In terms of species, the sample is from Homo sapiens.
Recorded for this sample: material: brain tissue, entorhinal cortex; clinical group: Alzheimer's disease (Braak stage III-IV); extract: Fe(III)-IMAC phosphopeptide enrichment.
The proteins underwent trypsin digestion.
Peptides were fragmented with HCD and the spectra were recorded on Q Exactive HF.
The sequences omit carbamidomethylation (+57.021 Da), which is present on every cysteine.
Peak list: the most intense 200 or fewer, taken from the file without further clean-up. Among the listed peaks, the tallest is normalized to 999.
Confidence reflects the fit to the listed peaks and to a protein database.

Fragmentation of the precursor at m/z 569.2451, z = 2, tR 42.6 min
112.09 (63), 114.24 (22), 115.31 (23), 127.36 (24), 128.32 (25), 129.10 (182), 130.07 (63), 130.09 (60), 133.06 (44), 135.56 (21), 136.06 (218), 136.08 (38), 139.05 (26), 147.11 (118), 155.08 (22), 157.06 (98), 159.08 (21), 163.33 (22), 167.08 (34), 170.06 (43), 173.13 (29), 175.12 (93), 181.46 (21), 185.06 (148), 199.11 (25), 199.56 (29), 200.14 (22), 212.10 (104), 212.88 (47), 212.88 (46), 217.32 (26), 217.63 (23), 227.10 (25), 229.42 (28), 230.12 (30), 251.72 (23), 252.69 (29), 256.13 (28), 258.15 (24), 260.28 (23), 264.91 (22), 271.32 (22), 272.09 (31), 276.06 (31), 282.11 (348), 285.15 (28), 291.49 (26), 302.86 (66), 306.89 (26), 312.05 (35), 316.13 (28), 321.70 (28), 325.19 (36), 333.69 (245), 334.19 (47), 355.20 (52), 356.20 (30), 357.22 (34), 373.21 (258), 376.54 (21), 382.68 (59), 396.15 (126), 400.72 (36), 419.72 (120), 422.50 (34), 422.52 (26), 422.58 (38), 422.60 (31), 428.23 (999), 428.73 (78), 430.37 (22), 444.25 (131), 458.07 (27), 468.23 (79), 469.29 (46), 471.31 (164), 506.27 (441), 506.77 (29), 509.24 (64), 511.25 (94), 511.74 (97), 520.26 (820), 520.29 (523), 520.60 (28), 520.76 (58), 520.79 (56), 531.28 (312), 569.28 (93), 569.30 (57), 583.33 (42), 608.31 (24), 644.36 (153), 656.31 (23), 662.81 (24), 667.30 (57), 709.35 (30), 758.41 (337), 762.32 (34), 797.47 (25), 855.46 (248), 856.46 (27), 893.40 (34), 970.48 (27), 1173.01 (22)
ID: S[Phospho]DPNLSAPEK
Estimated confidence: 99%
Competing matches: none
Theoretical neutral mass: 1136.4751 Da
Bonds covered: 8 of 9
Protein: Dedicator of cytokinesis protein 4 (DOCK4, Q8N1I0)
Species: Homo sapiens
Observed mass: 1136.476 Da
Residues the ladder does not order: P8-E9
Fragment ions: {"129.10": "y(1)-H2O", "130.09": "y(1)-NH3", "147.11": "y(1)", "159.08": "internal SA", "185.06": "b(2)-H3PO4", "199.11": "internal PE-CO", "212.10": "internal PN", "227.10": "internal PE", "256.13": "internal SAP", "258.15": "y(2)-H2O", "282.11": "b(3)-H3PO4", "325.19": "internal PNL", "355.20": "y(3)-H2O", "373.21": "y(3)", "396.15": "b(4)-H3PO4", "419.72": "y(8)-NH3²⁺", "428.23": "y(8)²⁺", "428.73": "y(8)²⁺ isotope", "444.25": "y(4)", "509.24": "b(5)-H3PO4", "520.26": "prec-H3PO4²⁺", "520.76": "prec-H3PO4²⁺ isotope", "531.28": "y(5)", "644.36": "y(6)", "667.30": "b(7)-H3PO4", "758.41": "y(7)", "855.46": "y(8)", "856.46": "y(8) isotope", "893.40": "b(9)-H3PO4", "970.48": "y(9)"}